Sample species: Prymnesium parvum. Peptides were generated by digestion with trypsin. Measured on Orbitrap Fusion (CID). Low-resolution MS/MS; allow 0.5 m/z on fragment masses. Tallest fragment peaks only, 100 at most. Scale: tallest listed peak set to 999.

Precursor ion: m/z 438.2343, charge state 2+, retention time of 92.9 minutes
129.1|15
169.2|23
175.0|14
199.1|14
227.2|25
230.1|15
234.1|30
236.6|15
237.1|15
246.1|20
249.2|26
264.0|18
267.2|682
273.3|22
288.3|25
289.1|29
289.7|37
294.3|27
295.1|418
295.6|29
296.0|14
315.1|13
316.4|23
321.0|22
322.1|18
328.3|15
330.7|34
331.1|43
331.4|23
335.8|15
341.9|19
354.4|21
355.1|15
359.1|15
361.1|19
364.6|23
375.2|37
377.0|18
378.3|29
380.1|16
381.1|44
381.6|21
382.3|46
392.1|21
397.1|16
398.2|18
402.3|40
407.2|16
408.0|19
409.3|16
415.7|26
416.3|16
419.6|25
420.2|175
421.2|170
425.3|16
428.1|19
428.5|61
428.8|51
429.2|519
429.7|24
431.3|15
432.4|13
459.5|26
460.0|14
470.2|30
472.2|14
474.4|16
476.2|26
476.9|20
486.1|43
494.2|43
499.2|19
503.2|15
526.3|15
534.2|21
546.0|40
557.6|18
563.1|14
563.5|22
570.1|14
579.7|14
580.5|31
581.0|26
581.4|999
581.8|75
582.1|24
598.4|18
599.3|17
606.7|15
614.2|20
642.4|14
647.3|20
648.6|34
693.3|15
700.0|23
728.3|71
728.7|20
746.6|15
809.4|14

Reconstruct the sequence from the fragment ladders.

Precursor (2+) at m/z 438.2343: neutral mass 874.454 Da.

y series | from C-terminus | start H2O + H+ (19.018):
y2 234.1: +215.1 = perhaps K/Q + S, or N + T (order unknown)
y3 381.1: +147.0 = F
y4 494.2: +113.1 = L/I
y5 581.4: +87.2 = S
y6 728.3: +146.9 = F
Delta mass, final y ion to intact peptide (MH+): 147.2 = F

From the N-terminus, the b series, with one proton (1.007) as its origin:
b2 295.1: +294.1 = perhaps F + F, or F + M(+15.99), or M + Y, or M(+15.99) + M(+15.99) (order unknown)
b3 382.3: +87.2 = S

These steps get as far as FFSLF(215.1 Da), leaving the gaps open. Leu and Ile weigh the same, so both are written L.

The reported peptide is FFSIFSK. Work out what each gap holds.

215.1 Da is SK, whose residues add up to 215.127.
Calculated mass 874.459 Da; observed 874.454 Da.

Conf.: 98%
Labelled peaks:
234.1 → y2
267.2 → a2
295.1 → b2
381.1 → y3
382.3 → b3
429.2 → precursor-H2O^2+
476.2 → y4-H2O
494.2 → y4
581.4 → y5
728.3 → y6